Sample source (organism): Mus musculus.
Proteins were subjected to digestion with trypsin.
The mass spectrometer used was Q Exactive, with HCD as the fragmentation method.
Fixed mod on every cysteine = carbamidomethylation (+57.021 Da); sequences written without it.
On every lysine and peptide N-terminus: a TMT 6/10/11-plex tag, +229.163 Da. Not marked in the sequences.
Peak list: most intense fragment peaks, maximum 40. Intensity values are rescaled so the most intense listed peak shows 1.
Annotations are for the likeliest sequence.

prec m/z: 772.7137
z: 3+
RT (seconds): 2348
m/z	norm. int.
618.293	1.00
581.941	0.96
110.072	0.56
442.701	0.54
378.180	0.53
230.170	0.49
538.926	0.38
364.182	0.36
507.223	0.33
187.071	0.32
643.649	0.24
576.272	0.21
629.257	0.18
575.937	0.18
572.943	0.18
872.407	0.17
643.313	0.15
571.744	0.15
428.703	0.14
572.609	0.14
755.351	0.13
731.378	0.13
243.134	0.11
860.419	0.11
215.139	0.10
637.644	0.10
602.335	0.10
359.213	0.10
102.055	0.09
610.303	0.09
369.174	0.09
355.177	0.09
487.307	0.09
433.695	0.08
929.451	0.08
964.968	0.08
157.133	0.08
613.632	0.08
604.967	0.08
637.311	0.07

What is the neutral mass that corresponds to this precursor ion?
It comes to 2315.119 Da, via (m/z − 1.00728) × 3.

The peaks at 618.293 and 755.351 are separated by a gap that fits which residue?
That is a gap of 137.058, so it matches histidine (H) (residue mass 137.059).

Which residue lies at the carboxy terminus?
Glycine (G).

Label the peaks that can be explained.
618.293	b4
110.072	imm. H
442.701	b6²⁺
378.180	b5²⁺
230.170	intact tag
507.223	b7²⁺
187.071	y2-H2O
629.257	b9²⁺
872.407	b11²⁺
571.744	b8²⁺
755.351	b5
731.378	internal EEDK
243.134	internal EI
215.139	internal EI-CO
602.335	internal EDK
359.213	b1
102.055	imm. E
369.174	b5-H2O²⁺
487.307	internal KE
433.695	b6-H2O²⁺

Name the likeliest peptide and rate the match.
ESGDHEEEDKEIAALEG - 0.99